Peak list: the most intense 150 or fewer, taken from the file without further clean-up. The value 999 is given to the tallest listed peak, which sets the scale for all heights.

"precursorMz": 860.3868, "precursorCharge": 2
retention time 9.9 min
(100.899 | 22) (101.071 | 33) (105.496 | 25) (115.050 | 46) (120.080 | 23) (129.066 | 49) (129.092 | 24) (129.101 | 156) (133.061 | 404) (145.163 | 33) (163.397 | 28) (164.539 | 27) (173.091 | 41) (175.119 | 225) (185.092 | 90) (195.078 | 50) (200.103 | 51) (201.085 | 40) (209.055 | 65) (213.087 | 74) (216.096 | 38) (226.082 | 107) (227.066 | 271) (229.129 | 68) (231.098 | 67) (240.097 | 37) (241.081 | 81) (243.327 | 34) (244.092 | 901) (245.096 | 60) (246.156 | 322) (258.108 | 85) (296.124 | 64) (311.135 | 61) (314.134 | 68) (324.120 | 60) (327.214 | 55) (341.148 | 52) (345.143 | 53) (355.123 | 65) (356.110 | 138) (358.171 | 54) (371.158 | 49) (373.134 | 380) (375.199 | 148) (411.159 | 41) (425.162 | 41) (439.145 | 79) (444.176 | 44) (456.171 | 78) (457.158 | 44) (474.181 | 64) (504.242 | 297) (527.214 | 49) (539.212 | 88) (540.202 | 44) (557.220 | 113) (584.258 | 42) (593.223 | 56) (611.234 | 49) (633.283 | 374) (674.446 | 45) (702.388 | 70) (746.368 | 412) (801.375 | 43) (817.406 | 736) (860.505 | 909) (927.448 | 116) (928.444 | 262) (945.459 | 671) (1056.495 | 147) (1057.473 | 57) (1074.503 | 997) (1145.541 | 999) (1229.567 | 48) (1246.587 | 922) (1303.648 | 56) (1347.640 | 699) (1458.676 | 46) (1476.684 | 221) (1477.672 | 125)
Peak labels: {"101.071": "imm Q", "173.091": "internal TA", "175.119": "y1", "200.103": "internal QA", "201.085": "internal AE", "213.087": "internal ET-H2O", "216.096": "a2", "226.082": "b2-H2O", "227.066": "b2-NH3", "229.129": "y2-NH3", "231.098": "internal ET", "240.097": "internal QE-H2O", "244.092": "b2", "245.096": "b2 iso1", "246.156": "y2", "258.108": "internal QE", "345.143": "a3", "355.123": "b3-H2O", "356.110": "b3-NH3", "358.171": "y3-NH3", "373.134": "b3", "375.199": "y3", "456.171": "b4-H2O", "457.158": "b4-NH3", "474.181": "b4", "504.242": "y4", "557.220": "b5-H2O", "633.283": "y5", "746.368": "y6", "817.406": "y7", "927.448": "y8-H2O", "928.444": "y8-NH3", "945.459": "y8", "1056.495": "y9-H2O", "1057.473": "y9-NH3", "1074.503": "y9", "1145.541": "y10", "1229.567": "y11-NH3", "1246.587": "y11", "1347.640": "y12", "1458.676": "y13-H2O", "1476.684": "y13"}
Leading candidate: DQETTAEQALEEEAR (99%)
Mods: none
Molecular formula: C68H110N20O32
Monoisotopic mass: 1718.7595 Da
Mass error: -0.3 ppm
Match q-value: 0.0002
Observed mass: 1718.759 Da

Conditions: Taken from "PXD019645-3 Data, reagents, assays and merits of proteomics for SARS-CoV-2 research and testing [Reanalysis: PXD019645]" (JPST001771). Sample details: material: cells. Digestion protease: trypsin. Instrument | Orbitrap Fusion Lumos.